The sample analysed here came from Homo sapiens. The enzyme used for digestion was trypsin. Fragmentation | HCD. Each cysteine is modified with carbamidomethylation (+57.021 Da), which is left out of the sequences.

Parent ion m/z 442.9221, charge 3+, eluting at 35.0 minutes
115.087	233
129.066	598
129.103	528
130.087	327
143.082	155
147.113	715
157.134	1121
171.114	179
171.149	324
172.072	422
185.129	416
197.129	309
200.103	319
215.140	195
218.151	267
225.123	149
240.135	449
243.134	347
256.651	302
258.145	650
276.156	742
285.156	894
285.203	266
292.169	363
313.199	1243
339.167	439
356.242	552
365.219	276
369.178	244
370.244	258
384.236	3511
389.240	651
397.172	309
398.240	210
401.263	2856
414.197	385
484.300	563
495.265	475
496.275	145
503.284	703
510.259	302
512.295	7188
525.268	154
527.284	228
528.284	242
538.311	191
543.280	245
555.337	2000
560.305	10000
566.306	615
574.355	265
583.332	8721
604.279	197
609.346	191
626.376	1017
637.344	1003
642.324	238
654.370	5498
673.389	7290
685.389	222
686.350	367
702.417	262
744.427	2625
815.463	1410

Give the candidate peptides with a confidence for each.
#1 RGVAQAALGNLEK	99%

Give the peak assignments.
147.113 → y1
276.156 → y2
389.240 → y3
503.284 → y4
560.305 → y5
673.389 → y6
744.427 → y7
815.463 → y8
313.199 → b3
384.236 → b4
512.295 → b5
256.651 → b5^2
583.332 → b6
292.169 → b6^2
654.370 → b7
129.103 → y1-18
130.087 → y1-17
258.145 → y2-18
543.280 → y5-17
495.265 → b5-17
566.306 → b6-17
637.344 → b7-17
285.203 → a3
356.242 → a4
484.300 → a5
555.337 → a6
626.376 → a7
115.087 → int. AA-28
143.082 → int. AA
157.134 → int. AL-28
171.114 → int. VA
172.072 → int. GN
185.129 → int. AL
200.103 → int. AQ
215.140 → int. LE-28
225.123 → int. LE-18
243.134 → int. LE
285.156 → int. LGN
398.240 → int. LGNL
414.197 → int. GNLE